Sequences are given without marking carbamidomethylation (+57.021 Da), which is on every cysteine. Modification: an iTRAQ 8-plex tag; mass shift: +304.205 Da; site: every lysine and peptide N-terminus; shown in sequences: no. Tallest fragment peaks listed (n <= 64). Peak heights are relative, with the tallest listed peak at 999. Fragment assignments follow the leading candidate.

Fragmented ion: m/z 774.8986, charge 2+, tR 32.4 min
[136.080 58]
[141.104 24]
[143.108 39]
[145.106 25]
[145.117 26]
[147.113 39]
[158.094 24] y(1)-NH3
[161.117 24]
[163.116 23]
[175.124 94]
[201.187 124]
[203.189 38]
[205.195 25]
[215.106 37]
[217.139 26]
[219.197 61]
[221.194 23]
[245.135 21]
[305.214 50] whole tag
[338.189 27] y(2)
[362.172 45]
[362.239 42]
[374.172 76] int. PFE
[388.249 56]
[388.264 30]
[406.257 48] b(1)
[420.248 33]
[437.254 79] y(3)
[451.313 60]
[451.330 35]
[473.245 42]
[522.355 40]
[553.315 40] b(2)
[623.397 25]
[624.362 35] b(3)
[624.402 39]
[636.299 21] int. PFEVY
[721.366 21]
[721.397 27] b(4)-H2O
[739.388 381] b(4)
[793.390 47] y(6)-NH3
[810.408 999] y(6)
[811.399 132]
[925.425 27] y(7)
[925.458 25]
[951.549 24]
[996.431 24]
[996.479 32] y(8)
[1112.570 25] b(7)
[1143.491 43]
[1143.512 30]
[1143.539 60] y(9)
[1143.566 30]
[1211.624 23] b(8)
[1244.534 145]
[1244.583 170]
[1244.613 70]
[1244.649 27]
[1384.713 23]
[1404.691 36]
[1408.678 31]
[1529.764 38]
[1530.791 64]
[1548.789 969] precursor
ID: TFADPFEVYR
Assignment confidence: near certain
Chemical formula: C66[13C]7H105N16[15N]O20 | Precursor error: -6.5 ppm | Explained intensity: 59% | Backbone bonds with an ion: 6 of 9 | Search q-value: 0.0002

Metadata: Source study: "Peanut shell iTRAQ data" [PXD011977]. Sample species: Arachis hypogaea. Sample conditions: run type: fraction series; material: shell; extract: high-pH reversed-phase peptide fraction; itraq channels: mixed treatment conditions. Digestion enzyme: trypsin. Analysis was carried out on TripleTOF 5600.